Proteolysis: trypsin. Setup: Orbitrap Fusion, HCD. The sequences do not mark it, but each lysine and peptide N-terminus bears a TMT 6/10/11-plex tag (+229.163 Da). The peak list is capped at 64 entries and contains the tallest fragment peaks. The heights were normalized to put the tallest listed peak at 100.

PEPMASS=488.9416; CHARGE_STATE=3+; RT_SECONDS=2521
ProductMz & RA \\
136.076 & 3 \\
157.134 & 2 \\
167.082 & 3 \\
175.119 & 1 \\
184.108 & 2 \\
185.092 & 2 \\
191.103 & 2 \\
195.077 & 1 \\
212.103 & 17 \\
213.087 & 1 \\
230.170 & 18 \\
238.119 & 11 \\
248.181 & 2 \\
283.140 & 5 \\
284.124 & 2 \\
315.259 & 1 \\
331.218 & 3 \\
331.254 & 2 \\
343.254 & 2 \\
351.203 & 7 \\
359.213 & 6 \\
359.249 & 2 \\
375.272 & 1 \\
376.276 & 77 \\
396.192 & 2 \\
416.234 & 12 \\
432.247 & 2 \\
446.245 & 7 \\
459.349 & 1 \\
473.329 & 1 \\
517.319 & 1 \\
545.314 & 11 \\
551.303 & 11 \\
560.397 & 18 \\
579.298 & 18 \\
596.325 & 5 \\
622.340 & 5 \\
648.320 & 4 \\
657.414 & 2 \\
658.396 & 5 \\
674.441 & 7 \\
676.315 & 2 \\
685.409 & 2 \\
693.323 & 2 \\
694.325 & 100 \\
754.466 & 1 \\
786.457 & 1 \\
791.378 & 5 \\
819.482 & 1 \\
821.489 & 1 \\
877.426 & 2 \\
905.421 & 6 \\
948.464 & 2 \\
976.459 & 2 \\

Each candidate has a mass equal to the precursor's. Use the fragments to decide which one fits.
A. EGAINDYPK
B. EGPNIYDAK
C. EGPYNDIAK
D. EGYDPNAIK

Select D (EGYDPNAIK). In terms of matched b and y ions, the counts are 4 for A, 3 for B, 5 for C and 10 for D.

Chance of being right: 99%
Peaks accounted for: 136.08 = immonium Y, 184.11 = internal PN-28, 185.09 = internal DP-28, 212.10 = internal PN, 213.09 = internal DP, 230.17 = cleaved tag, 283.14 = internal PNA, 331.22 = a1, 359.21 = b1, 359.25 = y1-17, 376.28 = y1, 416.23 = b2, 551.30 = a3, 560.40 = y3, 579.30 = b3, 657.41 = y4-17, 674.44 = y4, 676.32 = b4-18, 694.33 = b4, 754.47 = y5-17, 791.38 = b5, 877.43 = a6, 905.42 = b6, 948.46 = a7, 976.46 = b7